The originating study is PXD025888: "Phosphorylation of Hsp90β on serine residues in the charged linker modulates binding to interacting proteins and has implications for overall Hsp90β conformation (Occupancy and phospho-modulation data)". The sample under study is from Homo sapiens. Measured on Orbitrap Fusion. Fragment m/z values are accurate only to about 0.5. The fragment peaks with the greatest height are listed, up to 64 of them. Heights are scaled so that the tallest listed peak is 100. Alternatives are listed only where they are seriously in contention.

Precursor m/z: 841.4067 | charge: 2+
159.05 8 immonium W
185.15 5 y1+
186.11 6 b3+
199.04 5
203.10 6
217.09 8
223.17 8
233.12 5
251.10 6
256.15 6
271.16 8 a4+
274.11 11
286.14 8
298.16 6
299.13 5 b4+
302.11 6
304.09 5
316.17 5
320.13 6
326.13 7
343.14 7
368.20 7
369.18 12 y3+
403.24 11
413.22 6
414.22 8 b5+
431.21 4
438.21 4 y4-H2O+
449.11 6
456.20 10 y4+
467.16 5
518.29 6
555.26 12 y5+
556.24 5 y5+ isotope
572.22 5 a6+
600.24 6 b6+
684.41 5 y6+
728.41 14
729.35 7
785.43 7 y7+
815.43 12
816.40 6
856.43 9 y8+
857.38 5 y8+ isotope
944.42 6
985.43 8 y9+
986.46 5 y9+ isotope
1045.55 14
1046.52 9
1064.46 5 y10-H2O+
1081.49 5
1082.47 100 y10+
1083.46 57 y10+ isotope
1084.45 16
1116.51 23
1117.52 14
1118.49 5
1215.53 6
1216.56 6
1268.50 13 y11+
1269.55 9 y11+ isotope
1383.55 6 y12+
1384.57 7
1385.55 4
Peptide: AGGLDWPEATEVSPSR[+10.0083] (near certain)
Chemical formula: C66[13C]6H110N16[15N]4O26 | Monoisotopic mass: 1680.7983 Da | Error: +0.3 ppm | Matched intensity: 52% | Backbone bonds with an ion: 12 of 15 | Protein match: Plakophilin-3 (PKP3, Q9Y446) | Residues: 226-241 | Taxon: Homo sapiens | Measured neutral mass: 1680.799 Da | Stretches of unproven order: A1-G3, P14-S15